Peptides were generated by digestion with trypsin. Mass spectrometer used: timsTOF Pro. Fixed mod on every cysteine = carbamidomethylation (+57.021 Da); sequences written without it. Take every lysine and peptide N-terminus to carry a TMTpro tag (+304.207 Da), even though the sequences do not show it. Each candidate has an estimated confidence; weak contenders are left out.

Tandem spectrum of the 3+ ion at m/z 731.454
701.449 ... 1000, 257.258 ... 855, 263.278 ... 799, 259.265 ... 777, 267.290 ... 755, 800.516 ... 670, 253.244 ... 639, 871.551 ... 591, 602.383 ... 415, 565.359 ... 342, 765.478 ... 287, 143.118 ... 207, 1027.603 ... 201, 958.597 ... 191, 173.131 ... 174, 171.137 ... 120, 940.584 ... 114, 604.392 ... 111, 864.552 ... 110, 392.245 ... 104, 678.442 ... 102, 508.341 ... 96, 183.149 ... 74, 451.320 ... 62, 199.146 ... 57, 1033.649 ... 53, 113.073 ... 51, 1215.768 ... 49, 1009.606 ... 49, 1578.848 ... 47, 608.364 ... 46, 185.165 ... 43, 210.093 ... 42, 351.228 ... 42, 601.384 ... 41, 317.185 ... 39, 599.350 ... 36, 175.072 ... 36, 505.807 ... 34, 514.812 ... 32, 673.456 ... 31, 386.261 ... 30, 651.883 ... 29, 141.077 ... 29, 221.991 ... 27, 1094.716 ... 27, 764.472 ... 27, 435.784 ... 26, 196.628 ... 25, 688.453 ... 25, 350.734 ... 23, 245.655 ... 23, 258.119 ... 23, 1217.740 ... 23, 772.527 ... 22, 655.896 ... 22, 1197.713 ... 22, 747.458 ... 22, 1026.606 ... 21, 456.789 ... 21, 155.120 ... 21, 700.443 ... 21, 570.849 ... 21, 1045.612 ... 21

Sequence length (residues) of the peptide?
The peptide has 17 residues.

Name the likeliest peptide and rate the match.
SPLVVASSLGLVSLGGK
Est. probability: 0.99

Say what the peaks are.
175.072 internal SS; 392.245 b1; 451.320 y1; 508.341 y2; 565.359 y3; 602.383 b3; 673.456 a4; 678.442 y4; 701.449 b4; 747.458 y5-H2O; 765.478 y5; 772.527 a5; 800.516 b5; 864.552 y6; 871.551 b6; 940.584 b7-H2O; 958.597 b7; 1027.603 b8-H2O; 1045.612 b8; 1197.713 b10-H2O; 1217.740 y10-NH3

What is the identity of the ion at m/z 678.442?
Peak m/z 678.442 -> y4: the last 4 residues (LGGK), charge 1+.